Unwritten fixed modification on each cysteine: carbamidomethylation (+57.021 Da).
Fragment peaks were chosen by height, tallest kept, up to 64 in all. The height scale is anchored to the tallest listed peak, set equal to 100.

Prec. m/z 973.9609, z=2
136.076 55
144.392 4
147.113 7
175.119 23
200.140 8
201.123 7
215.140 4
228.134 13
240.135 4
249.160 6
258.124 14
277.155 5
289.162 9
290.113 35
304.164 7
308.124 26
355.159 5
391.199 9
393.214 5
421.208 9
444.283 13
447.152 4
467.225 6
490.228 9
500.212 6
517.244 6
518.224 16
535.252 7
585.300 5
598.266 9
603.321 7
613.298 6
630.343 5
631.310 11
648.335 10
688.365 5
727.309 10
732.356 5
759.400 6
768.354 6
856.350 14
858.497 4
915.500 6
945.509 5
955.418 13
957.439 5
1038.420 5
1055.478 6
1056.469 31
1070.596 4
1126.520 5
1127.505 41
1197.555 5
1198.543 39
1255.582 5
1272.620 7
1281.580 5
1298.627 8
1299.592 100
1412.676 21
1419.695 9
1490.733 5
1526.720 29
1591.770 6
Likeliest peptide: GSYLNITAATVEQ(+0.98)MYER, probability 99%
PTMs: deamidation on Q13
Formula: C84H131N21O30S
Calculated mass: 1945.9091 Da
Precursor mass error: -1.0 ppm
Share of listed intensity explained: 74%
Ion assignments: imm. Y 136.076, y1 175.119, int LN-CO 200.140, int TV 201.123, int IT 215.140, int LN 228.134, int YL-CO 249.160, int YL 277.155, b3-H2O 290.113, y2 304.164, b3 308.124, int YLN 391.199, a4 393.214, b4 421.208, y3 467.225, b5-H2O 517.244, b5-NH3 518.224, b5 535.252, y4 598.266, b6-NH3 631.310, b6 648.335, y5 727.309, b7-NH3 732.356, y6 856.350, y7 955.418, y8 1056.469, y9 1127.505, y10 1198.543, y11-H2O 1281.580, y11 1299.592, y12 1412.676, y13 1526.720

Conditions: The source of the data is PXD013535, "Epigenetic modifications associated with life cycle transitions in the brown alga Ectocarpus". The material is from Ectocarpus siliculosus. The sample: strain: Ec32; material: histones from isolated nuclei; extract: acid-extracted histones, SDS-PAGE gel band, protease digest. enzyme=trypsin. Spectra were recorded on Q Exactive HF-X using HCD fragmentation.